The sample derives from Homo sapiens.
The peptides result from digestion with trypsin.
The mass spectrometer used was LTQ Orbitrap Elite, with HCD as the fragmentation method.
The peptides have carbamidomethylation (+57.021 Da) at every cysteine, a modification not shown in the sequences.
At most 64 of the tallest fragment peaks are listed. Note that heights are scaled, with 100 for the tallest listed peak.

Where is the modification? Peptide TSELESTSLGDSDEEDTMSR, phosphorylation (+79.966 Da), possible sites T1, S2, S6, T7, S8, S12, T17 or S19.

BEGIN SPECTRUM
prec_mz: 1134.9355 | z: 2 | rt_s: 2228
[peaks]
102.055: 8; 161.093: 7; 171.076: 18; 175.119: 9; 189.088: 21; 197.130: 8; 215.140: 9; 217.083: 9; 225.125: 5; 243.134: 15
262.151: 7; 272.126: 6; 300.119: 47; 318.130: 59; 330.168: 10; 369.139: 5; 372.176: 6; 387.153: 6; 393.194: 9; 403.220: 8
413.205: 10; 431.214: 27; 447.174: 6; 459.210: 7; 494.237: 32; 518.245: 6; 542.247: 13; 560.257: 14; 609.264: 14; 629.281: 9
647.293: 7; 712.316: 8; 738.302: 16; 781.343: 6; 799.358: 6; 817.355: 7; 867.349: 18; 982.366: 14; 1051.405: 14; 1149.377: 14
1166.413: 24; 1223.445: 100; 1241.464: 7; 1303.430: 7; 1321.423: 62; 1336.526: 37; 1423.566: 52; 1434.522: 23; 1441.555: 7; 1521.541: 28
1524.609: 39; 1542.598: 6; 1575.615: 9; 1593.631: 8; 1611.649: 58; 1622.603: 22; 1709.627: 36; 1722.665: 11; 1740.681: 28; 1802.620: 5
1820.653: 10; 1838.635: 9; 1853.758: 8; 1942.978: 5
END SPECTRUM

It is S12, and not S8, that fits y9 at 1149.377, y11 at 1321.423 and y12 at 1434.522. Modification at S12 explains y11 at 1321.423, y12 at 1434.522 and y13 at 1521.541; modification at T7 does not. y4 at 494.237, y6 at 738.302 and y7 at 867.349 can be matched with the modification on S12, but not with it on T17. Site assignment: S12 (TSELESTSLGDS(ph)DEEDTMSR).

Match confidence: near certain, 99%
Peak labels:
- 102.055: Imm-E
- 161.093: a2
- 171.076: b2-H2O
- 175.119: y1
- 189.088: b2
- 215.140: int(EL-CO)
- 217.083: int(SE)
- 225.125: int(EL-H2O)
- 243.134: int(EL)
- 262.151: y2
- 300.119: b3-H2O
- 318.130: b3
- 330.168: int(SEL)
- 372.176: int(ELE)
- 393.194: y3
- 403.220: a4
- 413.205: b4-H2O
- 431.214: b4
- 459.210: int(SELE)
- 494.237: y4
- 542.247: b5-H2O
- 560.257: b5
- 609.264: y5
- 629.281: b6-H2O
- 647.293: b6
- 738.302: y6
- 817.355: b8-H2O
- 867.349: y7
- 982.366: y8
- 1051.405: y9-H3PO4
- 1149.377: y9
- 1166.413: y10-H3PO4
- 1223.445: y11-H3PO4
- 1303.430: y11-H2O
- 1321.423: y11
- 1336.526: y12-H3PO4
- 1423.566: y13-H3PO4
- 1434.522: y12
- 1521.541: y13
- 1524.609: y14-H3PO4
- 1611.649: y15-H3PO4
- 1622.603: y14
- 1709.627: y15
- 1740.681: y16-H3PO4
- 1820.653: y16-H2O
- 1838.635: y16
- 1853.758: y17-H3PO4